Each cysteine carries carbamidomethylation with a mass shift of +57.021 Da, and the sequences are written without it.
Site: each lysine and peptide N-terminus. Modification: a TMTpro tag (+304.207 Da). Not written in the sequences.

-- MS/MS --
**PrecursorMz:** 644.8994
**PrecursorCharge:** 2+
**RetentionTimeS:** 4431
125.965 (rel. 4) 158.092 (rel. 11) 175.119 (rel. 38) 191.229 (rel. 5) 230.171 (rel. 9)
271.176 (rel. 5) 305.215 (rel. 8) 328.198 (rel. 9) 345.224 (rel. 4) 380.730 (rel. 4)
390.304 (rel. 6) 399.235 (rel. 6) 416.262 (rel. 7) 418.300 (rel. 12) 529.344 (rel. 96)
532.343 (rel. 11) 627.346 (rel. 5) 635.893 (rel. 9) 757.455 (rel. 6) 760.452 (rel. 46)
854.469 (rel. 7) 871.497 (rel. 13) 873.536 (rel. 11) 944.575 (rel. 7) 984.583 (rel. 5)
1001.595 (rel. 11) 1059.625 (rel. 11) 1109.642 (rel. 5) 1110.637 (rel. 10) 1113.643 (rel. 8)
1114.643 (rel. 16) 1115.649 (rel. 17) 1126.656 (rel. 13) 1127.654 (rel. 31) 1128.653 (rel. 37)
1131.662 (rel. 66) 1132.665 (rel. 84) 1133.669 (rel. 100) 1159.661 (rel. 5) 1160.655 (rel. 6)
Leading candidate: LNLDLAGLR (firm, 99%)
Chemical formula: C51[13C]7H102N14[15N]2O16; Monoisotopic mass: 1287.7835 Da; Mass error: +0.6 ppm; Bonds covered: 7 of 8; Protein's organism: Homo sapiens; Precursor neutral mass: 1287.784 Da; Stretches of unproven order: L3-D4
Annotated peaks: 175.119 [y1], 345.224 [y3], 416.262 [y4], 529.344 [y5], 757.455 [y7], 871.497 [y8], 418.300 [b1], 532.343 [b2], 760.452 [b4], 873.536 [b5], 944.575 [b6], 1001.595 [b7], 158.092 [y1-NH3], 271.176 [y2-NH3], 328.198 [y3-NH3], 399.235 [y4-NH3], 627.346 [y6-NH3], 854.469 [y8-NH3], 390.304 [a1], 635.893 [parent-H2O^2], 305.215 [cleaved tag]

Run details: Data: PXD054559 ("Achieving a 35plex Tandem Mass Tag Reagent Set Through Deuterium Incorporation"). Taxonomy: Homo sapiens. Sample conditions: material: cells. The proteins underwent trypsin digestion. MS/MS fragmentation: HCD.